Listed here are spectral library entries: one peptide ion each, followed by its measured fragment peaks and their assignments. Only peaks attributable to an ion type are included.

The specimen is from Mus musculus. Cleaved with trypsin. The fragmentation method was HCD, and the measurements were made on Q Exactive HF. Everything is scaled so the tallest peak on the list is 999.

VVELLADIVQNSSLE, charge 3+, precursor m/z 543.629
mass=130.0499 rel_int=622 annotation=y1-18
mass=148.0605 rel_int=999 annotation=y1
mass=171.1493 rel_int=775 annotation=a2
mass=199.1440 rel_int=419 annotation=b2
mass=243.1333 rel_int=121 annotation=y2-18
mass=261.1445 rel_int=219 annotation=y2
mass=300.1572 rel_int=193 annotation=internal-LAD
mass=328.1866 rel_int=436 annotation=b3
mass=441.2703 rel_int=231 annotation=b4
mass=455.2880 rel_int=129 annotation=internal-VELL
mass=554.3545 rel_int=114 annotation=b5
mass=740.4205 rel_int=197 annotation=b7
Conf.: 99%